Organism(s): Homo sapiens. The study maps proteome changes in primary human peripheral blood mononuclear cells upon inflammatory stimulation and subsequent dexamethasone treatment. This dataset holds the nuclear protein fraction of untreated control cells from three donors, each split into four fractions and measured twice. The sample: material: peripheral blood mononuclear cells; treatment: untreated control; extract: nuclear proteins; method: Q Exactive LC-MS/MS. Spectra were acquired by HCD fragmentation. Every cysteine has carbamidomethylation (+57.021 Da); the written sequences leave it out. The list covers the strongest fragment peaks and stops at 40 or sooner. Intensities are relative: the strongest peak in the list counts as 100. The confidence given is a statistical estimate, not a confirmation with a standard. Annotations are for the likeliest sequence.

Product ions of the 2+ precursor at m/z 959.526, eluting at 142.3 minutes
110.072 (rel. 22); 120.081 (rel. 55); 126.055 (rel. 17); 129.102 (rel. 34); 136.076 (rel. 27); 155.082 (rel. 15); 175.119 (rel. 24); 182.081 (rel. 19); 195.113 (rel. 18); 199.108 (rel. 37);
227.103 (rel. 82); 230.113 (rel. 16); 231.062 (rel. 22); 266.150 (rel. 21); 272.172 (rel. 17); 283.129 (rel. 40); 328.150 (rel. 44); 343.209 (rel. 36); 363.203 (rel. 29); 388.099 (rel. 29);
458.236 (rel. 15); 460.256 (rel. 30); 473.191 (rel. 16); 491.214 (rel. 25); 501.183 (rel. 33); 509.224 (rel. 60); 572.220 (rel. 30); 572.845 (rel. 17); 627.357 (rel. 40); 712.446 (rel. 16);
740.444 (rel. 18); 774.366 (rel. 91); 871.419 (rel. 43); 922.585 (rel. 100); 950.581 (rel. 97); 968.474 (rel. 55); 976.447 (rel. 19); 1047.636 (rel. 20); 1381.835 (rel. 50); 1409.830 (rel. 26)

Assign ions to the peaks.
ion	m/z
y1	182.081
y2	283.129
y4	509.224
y7	774.366
y8	871.419
y9	968.474
b3	230.113
b6	627.357
b7	740.444
b9	950.581
b10	1047.636
b11^2	572.845
b14	1409.830
y4-H2O	491.214
b2-H2O	155.082
a7	712.446
a9	922.585
a14	1381.835
int. PP	195.113
int. PE-CO	199.108
int. PE	227.103
int. PPA	266.150
int. PET	328.150
int. PPPA	363.203
int. PPPPA	460.256
imm Y	136.076

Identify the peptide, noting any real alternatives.
TAGIQRIPLPPPPAPETY
Confidence: very strong
Alternative assignments: none

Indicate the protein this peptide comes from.
KH domain-containing, RNA-binding, signal transduction-associated protein 1 (KHDRBS1, Q07666), residues 349 to 366.

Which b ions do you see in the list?
b3, b6, b7, b9, b10, b11 and b14.

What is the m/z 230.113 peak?
m/z 230.113 represents b3, namely the first 3 residues (TAG), charge 1+.